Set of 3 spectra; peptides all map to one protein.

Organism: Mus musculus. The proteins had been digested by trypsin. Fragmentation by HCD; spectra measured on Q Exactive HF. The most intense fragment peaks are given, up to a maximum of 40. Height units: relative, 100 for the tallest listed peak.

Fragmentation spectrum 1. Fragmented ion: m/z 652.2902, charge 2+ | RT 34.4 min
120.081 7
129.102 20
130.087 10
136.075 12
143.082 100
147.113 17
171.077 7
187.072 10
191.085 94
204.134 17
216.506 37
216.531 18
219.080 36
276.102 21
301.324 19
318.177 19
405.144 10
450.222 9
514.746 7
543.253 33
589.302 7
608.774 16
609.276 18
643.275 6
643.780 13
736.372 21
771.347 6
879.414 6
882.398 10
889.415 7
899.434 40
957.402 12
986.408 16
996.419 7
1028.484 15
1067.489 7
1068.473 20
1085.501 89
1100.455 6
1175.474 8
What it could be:
1. SMGEYFRDNGK | very high, 99%
Annotation:
- imm F, 120.081
- y1-H2O, 129.102
- y1-NH3, 130.087
- imm Y, 136.075
- y1, 147.113
- internal-GE, 187.072
- a2, 191.085
- y2, 204.134
- b2, 219.080
- b3, 276.102
- y3, 318.177
- b4, 405.144
- y7++, 450.222
- y8++, 514.746
- y9++, 543.253
- y5, 589.302
- y10++, 608.774
- y10++ iso1, 609.276
- p-NH3++, 643.780
- y6, 736.372
- y7, 899.434
- b8, 986.408
- y8, 1028.484
- y9-H2O, 1067.489
- y9-NH3, 1068.473
- y9, 1085.501
- b9, 1100.455

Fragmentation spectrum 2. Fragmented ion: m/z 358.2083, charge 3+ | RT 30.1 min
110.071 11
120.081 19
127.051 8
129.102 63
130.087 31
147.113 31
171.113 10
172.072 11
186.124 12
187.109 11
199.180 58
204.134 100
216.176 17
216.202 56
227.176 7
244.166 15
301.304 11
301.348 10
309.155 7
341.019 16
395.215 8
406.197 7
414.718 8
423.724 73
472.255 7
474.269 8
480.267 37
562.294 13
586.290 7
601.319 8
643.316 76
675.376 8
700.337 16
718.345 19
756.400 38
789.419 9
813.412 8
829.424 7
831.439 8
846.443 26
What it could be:
1. LLGNIRSDGK | very high, 99%
Annotation:
- y1-H2O, 129.102
- y1-NH3, 130.087
- y1, 147.113
- internal-LG, 171.113
- internal-GN, 172.072
- y2-H2O, 186.124
- y2-NH3, 187.109
- a2, 199.180
- y2, 204.134
- b2, 227.176
- y7++, 395.215
- y4, 406.197
- y8-H2O++, 414.718
- y8++, 423.724
- internal-IRSD, 472.255
- y9++, 480.267
- y5, 562.294
- y6, 675.376
- y7, 789.419
- y8-NH3, 829.424
- y8, 846.443

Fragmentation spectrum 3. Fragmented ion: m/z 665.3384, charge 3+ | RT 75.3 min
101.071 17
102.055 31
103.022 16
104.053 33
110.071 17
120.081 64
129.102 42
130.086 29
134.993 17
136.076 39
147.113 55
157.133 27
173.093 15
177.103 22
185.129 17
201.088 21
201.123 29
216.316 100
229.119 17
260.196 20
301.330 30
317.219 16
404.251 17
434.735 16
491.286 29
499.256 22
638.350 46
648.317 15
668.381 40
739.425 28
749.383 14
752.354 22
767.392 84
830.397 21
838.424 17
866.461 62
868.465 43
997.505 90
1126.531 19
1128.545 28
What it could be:
1. GLRNVQAEEMVEFSSGLK | very high, 99%
Annotation:
- imm Q, 101.071
- imm E, 102.055
- imm M, 104.053
- imm F, 120.081
- y1-H2O, 129.102
- y1-NH3, 130.086
- y1, 147.113
- internal-AE-CO, 173.093
- internal-AE, 201.088
- internal-VE-CO, 201.123
- internal-VE, 229.119
- y2, 260.196
- y3, 317.219
- y4, 404.251
- b8++, 434.735
- y5, 491.286
- b9++, 499.256
- y6, 638.350
- b6, 668.381
- b7, 739.425
- y7-H2O, 749.383
- y7, 767.392
- b15-H2O++, 830.397
- y8, 866.461
- b8, 868.465
- b9, 997.505
- b10, 1128.545

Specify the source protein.
ATP synthase F(1) complex subunit alpha, mitochondrial (Atp5f1a, Q03265).

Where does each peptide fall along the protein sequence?
GLRNVQAEEMVEFSSGLK (86-103), SMGEYFRDNGK (295-305), LLGNIRSDGK (522-531).

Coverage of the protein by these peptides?
Of 553 residues, they cover 39 (7%).